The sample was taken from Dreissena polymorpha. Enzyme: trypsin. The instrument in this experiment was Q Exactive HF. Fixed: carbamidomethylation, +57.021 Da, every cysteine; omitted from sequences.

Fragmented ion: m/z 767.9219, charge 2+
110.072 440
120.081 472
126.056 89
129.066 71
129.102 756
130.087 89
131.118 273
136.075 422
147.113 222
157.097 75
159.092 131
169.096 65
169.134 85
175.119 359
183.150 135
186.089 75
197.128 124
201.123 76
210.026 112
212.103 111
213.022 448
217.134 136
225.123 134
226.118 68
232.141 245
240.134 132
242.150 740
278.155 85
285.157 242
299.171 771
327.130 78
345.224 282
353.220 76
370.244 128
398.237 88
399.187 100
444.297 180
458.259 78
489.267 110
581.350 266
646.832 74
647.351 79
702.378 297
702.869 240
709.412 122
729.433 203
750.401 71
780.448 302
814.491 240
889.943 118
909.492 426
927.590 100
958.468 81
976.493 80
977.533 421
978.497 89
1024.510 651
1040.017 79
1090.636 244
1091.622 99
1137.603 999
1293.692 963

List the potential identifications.
IQGVLDEAQHVLGR (secure, 99%)

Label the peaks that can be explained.
y1 = 175.119, y2 = 232.141, y3 = 345.224, y4 = 444.297, y5 = 581.350, y6 = 709.412, y7 = 780.448, y8 = 909.492, y9 = 1024.510, y10 = 1137.603, y12 = 1293.692, y12²⁺ = 647.351, b2 = 242.150, b3 = 299.171, b4 = 398.237, y13-H2O²⁺ = 702.378, y13-NH3²⁺ = 702.869, b2-NH3 = 225.123, a4 = 370.244, internal GV-CO = 129.102, internal GV = 157.097, internal QG = 186.089, internal QGV = 285.157, Imm-H = 110.072

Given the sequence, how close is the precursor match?
Calculation gives m/z 767.9204, hence an error of +1.9 ppm.

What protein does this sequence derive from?
CYRIA/CYRIB Rac1 binding domain-containing protein (DPMN_083434, A0A9D3Y9B9), residues 41 to 54.

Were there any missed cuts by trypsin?
Zero.

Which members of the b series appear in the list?
b2, b3 and b4.